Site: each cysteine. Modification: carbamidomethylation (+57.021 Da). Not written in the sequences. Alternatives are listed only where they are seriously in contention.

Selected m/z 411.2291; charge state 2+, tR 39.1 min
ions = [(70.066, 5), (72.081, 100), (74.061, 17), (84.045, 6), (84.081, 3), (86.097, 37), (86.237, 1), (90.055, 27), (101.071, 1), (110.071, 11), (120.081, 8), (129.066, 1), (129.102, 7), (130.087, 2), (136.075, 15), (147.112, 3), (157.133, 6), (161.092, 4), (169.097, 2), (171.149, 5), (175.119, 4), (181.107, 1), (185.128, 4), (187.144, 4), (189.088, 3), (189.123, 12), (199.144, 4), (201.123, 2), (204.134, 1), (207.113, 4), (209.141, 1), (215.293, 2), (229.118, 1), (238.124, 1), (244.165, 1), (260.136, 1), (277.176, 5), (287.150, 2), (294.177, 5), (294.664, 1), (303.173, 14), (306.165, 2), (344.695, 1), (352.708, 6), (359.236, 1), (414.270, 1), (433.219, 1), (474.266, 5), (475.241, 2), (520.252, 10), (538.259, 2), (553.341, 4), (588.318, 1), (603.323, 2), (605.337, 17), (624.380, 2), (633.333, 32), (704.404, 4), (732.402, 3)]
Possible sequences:
#1 FRESLVA [probable]
Theoretical neutral mass: 820.4443 Da
Precursor error: -0.8 ppm
Explained intensity: 61%
Backbone bonds with an ion: 4 of 6
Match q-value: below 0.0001
Protein match: Large ribosomal subunit protein uL16 (100120189, A0A7M7GGK3)
Taxon: Nasonia vitripennis
Precursor neutral mass: 820.444 Da
Residues the ladder does not order: F1-E3
Peak assignments:
- 72.081: imm. V
- 84.045: imm. E-H2O
- 86.097: imm. L/I
- 90.055: y1
- 120.081: imm. F
- 189.123: y2
- 201.123: SL internal
- 287.150: b2-NH3
- 433.219: b3
- 520.252: b4
- 605.337: a5
- 633.333: b5
- 704.404: a6
- 732.402: b6

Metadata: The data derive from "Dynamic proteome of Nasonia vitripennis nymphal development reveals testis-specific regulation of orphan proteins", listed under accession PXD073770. Organism of origin: Nasonia vitripennis. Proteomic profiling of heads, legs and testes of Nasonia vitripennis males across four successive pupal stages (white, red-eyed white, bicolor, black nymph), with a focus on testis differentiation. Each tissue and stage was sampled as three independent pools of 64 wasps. Enzyme used for proteolysis: trypsin. The data come from Q Exactive HF.